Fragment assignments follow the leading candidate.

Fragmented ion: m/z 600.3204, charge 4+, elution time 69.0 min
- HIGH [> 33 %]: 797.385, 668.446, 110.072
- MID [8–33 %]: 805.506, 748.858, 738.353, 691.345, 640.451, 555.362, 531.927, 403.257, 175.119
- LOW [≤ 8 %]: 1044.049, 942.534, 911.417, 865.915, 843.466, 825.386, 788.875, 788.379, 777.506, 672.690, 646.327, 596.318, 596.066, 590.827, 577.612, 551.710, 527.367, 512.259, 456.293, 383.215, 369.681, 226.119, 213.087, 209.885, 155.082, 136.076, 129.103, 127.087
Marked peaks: 110.07 [imm. H] | 175.12 [y1] | 213.09 [internal-PD] | 369.68 [y6++] | 383.22 [y3] | 403.26 [b7++] | 456.29 [b4] | 512.26 [y4] | 527.37 [a5] | 531.93 [y14+++] | 555.36 [b5] | 577.61 [y15+++] | 596.07 [precursor-NH3++++] | 596.32 [precursor-NH3++++ isotope] | 640.45 [a6] | 668.45 [b6] | 672.69 [b18+++] | 691.35 [y12++] | 738.35 [y6] | 748.86 [y13++] | 777.51 [a7] | 788.38 [y14-H2O++] | 788.88 [y14-NH3++] | 797.39 [y14++] | 805.51 [b7] | 825.39 [y7] | 865.92 [y15++] | 1044.05 [b19++]
Peptide call: RSIVVIHPDTGRELSPEEAHR
Probability: 99%
Mods: none; Molecular formula: C102H168N34O33; Calculated monoisotopic mass: 2397.2513 Da; Precursor mass error: +0.5 ppm; Source protein: Periplakin (PPL, O60437); Protein positions: 1656-1676; Taxon: Homo sapiens; Measured neutral mass: 2397.252 Da; Stretches of unproven order: R1-V4, T10-L14, P16-E17

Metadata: organism=Homo sapiens. The sample: material: stimulated saliva; extract: LysC and trypsin digest; method: nano-LC C18 reversed phase, Q Exactive HF, top12 DDA HCD. Proteins were proteolysed with trypsin. Precursor fragmentation: HCD.